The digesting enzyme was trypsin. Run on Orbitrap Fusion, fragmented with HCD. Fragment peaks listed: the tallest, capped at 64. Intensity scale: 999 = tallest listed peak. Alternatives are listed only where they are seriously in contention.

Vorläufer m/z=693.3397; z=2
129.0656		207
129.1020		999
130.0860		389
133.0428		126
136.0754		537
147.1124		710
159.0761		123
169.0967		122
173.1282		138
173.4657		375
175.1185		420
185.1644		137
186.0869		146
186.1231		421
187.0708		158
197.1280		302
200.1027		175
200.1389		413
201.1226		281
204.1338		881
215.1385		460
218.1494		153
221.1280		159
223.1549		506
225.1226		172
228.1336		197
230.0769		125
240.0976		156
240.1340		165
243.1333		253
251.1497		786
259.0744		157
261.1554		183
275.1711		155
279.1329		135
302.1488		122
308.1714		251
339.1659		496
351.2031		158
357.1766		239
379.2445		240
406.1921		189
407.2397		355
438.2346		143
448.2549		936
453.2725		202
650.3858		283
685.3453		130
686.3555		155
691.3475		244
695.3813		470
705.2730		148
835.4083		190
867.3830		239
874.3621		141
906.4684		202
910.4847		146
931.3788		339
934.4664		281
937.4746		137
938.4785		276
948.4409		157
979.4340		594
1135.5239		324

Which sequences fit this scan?
HLGVPGEEEYAGK
Confidence: firm, 99%

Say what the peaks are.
[(147.1124, "y1"), (204.1338, "y2"), (275.1711, "y3"), (438.2346, "y4"), (979.4340, "y9"), (1135.5239, "y11"), (251.1497, "b2"), (308.1714, "b3"), (407.2397, "b4"), (948.4409, "b9"), (129.1020, "y1-H2O"), (130.0860, "y1-NH3"), (186.1231, "y2-H2O"), (223.1549, "a2"), (379.2445, "a4"), (705.2730, "internal PGEEEY"), (136.0754, "imm. Y")]

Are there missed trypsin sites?
No missed cleavages.